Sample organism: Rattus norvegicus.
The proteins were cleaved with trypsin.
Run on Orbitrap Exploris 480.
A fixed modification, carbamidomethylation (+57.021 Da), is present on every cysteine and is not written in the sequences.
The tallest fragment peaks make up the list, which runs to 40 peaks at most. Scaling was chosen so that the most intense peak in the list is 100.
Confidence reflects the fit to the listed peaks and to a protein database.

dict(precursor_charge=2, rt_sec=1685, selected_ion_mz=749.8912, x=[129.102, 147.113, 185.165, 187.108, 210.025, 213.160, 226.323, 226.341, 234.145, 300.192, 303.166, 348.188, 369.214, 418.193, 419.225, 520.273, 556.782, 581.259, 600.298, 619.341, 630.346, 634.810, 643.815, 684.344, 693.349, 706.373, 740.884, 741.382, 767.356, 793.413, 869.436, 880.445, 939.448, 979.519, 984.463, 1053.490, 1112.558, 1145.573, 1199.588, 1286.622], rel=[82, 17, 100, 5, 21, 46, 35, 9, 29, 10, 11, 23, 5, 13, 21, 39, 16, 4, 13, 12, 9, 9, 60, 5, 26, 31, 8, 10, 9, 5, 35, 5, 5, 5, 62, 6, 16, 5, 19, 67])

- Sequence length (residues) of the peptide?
  Residues: 14.

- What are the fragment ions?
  [(129.102, "y1-18"), (147.113, "y1"), (185.165, "a2"), (187.108, "int. VS"), (213.160, "b2"), (234.145, "y2"), (300.192, "b3"), (303.166, "int. SSK"), (348.188, "y3"), (369.214, "b4-18"), (418.193, "int. SSKD"), (419.225, "y4"), (520.273, "y5"), (556.782, "y10^2"), (600.298, "y11^2"), (619.341, "y6"), (630.346, "b6"), (634.810, "y12-18^2"), (643.815, "y12^2"), (684.344, "y13-18^2"), (693.349, "y13^2"), (706.373, "y7"), (740.884, "precursor-18^2"), (741.382, "precursor-17^2"), (793.413, "b7"), (869.436, "y8"), (880.445, "b8"), (984.463, "y9"), (1112.558, "y10"), (1199.588, "y11"), (1286.622, "y12")]

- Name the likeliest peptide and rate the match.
  IVSSKDYSVTANSK - 0.99

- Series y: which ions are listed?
  y1, y2, y3, y4, y5, y6, y7, y8, y9, y10, y11, y12 and y13.

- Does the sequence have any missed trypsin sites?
  The sequence shows 1: after K5.

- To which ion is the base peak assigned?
  What appears at m/z 185.165 is a2, namely the first 2 residues (IV), charge 1+, minus CO.

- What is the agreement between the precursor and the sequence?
  Calculated m/z: 749.8910; error: +0.2 ppm.